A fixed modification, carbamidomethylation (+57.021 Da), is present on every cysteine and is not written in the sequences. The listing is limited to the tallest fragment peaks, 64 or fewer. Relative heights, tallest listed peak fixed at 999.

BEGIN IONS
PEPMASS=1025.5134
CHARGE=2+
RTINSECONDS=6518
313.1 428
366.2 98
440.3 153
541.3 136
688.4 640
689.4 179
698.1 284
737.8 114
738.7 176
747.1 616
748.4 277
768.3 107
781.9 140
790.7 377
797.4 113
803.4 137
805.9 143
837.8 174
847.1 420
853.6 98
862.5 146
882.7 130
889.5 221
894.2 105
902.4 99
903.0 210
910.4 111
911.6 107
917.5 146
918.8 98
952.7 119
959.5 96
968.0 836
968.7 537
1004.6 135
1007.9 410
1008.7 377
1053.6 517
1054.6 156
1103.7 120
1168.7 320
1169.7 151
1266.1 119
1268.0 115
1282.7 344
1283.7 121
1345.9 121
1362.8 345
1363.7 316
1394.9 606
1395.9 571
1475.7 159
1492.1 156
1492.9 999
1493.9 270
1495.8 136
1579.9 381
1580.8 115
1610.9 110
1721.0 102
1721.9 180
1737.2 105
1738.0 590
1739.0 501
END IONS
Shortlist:
- DLELSPINDK[+8.0142]NDFLDQR[+10.0083], probability 0.99
Molecular formula: C75[13C]12H138N18[15N]6O32
Precursor mass error: -0.5 ppm
Bonds covered: 12 of 16
Observed mass: 2049.012 Da
Order taken from the database: L2-E3, P6-I7, L14-D15, Q16-R17
Peaks accounted for: 313.1 is y2+, 541.3 is y4+, 688.4 is y5+, 689.4 is y5+ iso1, 747.1 is y12++, 768.3 is b7+, 790.7 is y13++, 803.4 is y6+, 847.1 is y14++, 882.7 is b8+, 917.5 is y7+, 968.0 is y16++, 1053.6 is y8+, 1054.6 is y8+ iso1, 1168.7 is y9+, 1169.7 is y9+ iso1, 1282.7 is y10+, 1283.7 is y10+ iso1, 1345.9 is b12-NH3+, 1362.8 is b12+, 1363.7 is b12+ iso1, 1475.7 is y12-NH3+, 1492.9 is y12+, 1493.9 is y12+ iso1, 1579.9 is y13+, 1580.8 is y13+ iso1, 1721.0 is b15-NH3+, 1738.0 is b15+, 1739.0 is b15+ iso1

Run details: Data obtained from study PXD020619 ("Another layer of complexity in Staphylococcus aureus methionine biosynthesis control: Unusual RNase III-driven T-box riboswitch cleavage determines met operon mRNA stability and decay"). The biological source of the sample is Staphylococcus aureus subsp. aureus str. Newman. The peptides come from proteins digested with trypsin. Fragmentation = CID. Fragment m/z values are accurate only to about 0.5.